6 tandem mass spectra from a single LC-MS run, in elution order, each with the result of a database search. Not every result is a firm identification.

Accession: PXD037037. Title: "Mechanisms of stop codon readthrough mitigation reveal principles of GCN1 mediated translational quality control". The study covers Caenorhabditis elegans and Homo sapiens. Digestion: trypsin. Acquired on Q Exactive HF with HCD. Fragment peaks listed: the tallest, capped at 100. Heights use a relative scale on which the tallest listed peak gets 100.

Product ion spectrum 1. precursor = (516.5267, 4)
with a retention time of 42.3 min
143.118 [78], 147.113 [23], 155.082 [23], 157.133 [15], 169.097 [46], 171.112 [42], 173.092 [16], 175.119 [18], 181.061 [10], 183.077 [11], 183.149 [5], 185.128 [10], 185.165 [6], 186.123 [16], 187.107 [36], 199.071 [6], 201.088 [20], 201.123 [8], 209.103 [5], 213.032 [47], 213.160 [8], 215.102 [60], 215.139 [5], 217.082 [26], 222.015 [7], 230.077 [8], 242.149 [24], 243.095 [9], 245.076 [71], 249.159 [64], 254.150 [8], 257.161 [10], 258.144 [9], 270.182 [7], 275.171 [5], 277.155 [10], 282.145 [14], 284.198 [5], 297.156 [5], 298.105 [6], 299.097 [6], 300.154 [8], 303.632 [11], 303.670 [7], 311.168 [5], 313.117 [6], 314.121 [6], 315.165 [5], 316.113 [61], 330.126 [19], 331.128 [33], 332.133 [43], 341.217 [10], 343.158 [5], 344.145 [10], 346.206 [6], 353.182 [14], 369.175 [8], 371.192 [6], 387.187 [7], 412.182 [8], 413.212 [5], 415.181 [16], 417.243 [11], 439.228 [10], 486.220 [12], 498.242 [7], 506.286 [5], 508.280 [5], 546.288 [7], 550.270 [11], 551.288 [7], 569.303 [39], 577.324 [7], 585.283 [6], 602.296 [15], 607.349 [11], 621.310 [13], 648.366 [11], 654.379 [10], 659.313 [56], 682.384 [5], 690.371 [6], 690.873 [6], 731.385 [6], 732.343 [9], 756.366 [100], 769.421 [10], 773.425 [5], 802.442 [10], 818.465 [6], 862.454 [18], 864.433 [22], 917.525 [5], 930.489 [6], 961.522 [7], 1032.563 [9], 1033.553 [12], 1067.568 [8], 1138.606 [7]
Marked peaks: 147.11 y1+, 275.17 y2+, 346.21 y3+, 417.24 y4+, 546.29 y5+, 802.44 y7+, 930.49 y8+, 1067.57 y9+, 1138.61 y10+, 690.37 y12++, 215.10 b2+, 344.15 b3+, 415.18 b4+, 585.28 b6+, 257.16 y2-H2O+, 258.14 y2-NH3+, 731.39 y13-NH3++, 187.11 a2+, 387.19 a4+, 690.87 y12++ iso1
Proposed sequence: VDEAVAVLQAHQAK[Carbamidomethyl]EAAQK
Probability: 0.40
Runners-up: another sequence or form 0.60

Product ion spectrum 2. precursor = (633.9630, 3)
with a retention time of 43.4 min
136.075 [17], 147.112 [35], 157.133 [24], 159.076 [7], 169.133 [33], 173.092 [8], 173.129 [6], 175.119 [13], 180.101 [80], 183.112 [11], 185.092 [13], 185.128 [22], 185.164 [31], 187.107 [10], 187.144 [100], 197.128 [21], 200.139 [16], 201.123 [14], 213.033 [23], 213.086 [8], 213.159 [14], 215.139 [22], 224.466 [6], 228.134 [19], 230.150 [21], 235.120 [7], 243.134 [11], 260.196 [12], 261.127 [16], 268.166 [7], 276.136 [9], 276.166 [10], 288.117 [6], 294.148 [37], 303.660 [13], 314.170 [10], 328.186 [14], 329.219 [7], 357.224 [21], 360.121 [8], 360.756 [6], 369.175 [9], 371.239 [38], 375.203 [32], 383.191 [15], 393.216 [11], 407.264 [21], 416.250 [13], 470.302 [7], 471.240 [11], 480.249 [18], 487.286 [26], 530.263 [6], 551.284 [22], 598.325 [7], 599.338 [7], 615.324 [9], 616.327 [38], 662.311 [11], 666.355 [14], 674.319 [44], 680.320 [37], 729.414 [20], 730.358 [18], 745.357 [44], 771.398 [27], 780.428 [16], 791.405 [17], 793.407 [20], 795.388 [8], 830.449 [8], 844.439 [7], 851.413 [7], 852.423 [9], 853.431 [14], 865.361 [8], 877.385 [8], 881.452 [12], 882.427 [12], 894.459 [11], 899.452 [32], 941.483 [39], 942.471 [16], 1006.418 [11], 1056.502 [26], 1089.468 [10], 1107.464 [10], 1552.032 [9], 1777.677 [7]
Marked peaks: 147.11 y1+, 294.15 y2+, 393.22 y3+, 480.25 y4+, 551.28 y5+, 680.32 y6+, 793.41 y7+, 894.46 y8+, 215.14 b2+, 371.24 b3+, 599.34 b5+, 877.39 b7+, 1006.42 b8+, 1107.46 b9+, 230.15 y2-CH4SO+, 276.14 y2-H2O+, 329.22 y3-CH4SO+, 375.20 y3-H2O+, 416.25 y4-CH4SO+, 487.29 y5-CH4SO+, 616.33 y6-CH4SO+, 662.31 y6-H2O+, 729.41 y7-CH4SO+, 197.13 b2-H2O+, 1089.47 b9-H2O+, 187.14 a2+, 288.12 EAS internal, 314.17 IEA internal
Proposed sequence: TIRPMDM[Dioxidation]ETIEASVM[Oxidation]K
Probability: 0.75
Runners-up: TIRPM[Dioxidation]DMETIEASVM[Oxidation]K 0.10
From protein: Pyruvate dehydrogenase E1 component subunit beta, mitochondrial (PDHB, P11177)

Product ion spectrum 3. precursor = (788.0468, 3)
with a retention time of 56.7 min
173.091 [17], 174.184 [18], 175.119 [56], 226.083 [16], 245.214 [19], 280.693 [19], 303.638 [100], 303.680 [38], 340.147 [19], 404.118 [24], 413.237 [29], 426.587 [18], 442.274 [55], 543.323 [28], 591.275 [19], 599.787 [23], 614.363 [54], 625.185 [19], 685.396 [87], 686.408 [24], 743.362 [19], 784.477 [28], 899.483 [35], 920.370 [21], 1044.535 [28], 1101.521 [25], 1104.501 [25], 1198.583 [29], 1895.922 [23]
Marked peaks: 175.12 y1+, 442.27 y4+, 543.32 y5+, 614.36 y6+, 685.40 y7+, 784.48 y8+, 899.48 y9+, 173.09 b2+, 743.36 b9+, 404.12 C[Carbamidomethyl]QD internal
Proposed sequence: TAANAAATATETTC[Carbamidomethyl]QDVAATPVAR
Probability: 0.90
Runners-up: none found
PTMs: carbamidomethylation on C14
Formula: C95H160N30O38S
Theoretical neutral mass: 2361.1231 Da
Mass error: -1.9 ppm
From protein: Large ribosomal subunit protein mL65 (MRPS30, Q9NP92)
Residues the ladder does not order: T1-A2, A3-A9, T10-Q15, P21-A23

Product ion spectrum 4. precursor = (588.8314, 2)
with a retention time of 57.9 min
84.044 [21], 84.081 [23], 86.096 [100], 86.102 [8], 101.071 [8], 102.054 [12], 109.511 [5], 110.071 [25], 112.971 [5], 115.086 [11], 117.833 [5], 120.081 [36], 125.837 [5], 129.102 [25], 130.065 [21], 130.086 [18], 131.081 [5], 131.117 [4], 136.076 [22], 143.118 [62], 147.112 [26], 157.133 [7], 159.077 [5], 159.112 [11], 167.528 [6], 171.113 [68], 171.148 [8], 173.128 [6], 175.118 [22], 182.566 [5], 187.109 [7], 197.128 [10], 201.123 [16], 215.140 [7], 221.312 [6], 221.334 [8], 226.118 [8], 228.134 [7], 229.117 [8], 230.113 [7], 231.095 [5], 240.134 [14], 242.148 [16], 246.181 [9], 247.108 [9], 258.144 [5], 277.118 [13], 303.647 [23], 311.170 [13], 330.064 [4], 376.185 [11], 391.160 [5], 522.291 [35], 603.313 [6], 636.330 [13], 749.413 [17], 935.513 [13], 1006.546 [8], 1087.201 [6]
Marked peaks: 147.11 y1+, 246.18 y2+, 522.29 y4+, 636.33 y5+, 749.41 y6+, 935.51 y8+, 1006.55 y9+, 171.11 b2+, 242.15 b3+, 129.10 y1-H2O+, 130.09 y1-NH3+, 311.17 b4-H2O+, 143.12 a2+, 131.08 AS-CO internal, 159.08 AS internal, 159.11 SV-CO internal, 187.11 SV internal, 228.13 LN internal, 230.11 AAS internal, 240.13 ASV-H2O internal, 258.14 ASV internal, 277.12 P[Oxidation]Y internal, 376.19 P[Oxidation]YV internal, 391.16 NP[Oxidation]Y internal, 84.08 imm K-NH3, 86.10 imm L/I, 136.08 imm Y
Proposed sequence: VAASVLNP[Oxidation]YVK
Probability: 0.75
Runners-up: another sequence or form 0.25

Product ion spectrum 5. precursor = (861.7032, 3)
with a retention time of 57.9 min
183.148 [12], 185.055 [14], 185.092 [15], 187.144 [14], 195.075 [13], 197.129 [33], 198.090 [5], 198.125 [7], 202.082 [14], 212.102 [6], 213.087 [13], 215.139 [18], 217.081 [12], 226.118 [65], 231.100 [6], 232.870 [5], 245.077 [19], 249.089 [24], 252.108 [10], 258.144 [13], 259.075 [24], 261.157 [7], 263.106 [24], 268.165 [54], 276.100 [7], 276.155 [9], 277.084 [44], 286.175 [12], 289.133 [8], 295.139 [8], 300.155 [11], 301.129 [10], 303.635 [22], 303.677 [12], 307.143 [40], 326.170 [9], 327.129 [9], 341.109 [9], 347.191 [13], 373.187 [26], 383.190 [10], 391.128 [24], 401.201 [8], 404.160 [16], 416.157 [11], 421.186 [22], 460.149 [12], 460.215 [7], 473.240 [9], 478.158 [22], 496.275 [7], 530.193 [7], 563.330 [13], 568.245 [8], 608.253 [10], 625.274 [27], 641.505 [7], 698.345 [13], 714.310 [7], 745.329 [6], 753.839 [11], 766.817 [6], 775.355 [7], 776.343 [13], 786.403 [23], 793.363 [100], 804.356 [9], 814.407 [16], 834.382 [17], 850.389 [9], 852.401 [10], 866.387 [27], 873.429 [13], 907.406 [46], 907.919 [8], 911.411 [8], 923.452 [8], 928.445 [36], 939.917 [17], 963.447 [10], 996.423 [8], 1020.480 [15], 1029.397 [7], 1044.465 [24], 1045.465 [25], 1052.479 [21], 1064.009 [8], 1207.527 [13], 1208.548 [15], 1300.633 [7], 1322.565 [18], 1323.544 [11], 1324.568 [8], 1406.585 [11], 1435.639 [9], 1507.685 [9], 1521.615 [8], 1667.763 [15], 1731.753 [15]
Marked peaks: none made
Proposed sequence: no peptide assigned

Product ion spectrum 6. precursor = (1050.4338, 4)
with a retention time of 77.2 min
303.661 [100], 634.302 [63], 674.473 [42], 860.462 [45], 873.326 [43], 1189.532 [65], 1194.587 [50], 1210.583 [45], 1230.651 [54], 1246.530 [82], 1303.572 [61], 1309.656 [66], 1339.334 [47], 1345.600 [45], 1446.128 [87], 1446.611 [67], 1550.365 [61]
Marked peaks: 634.30 y5+, 860.46 y7+, 1230.65 y10+, 1246.53 y21++
Proposed sequence: MESEGGADDSAEEGDLLDDDDNEDRGDDQLELIKDDEK at M+1
Probability: 0.50
Runners-up: another sequence or form 0.50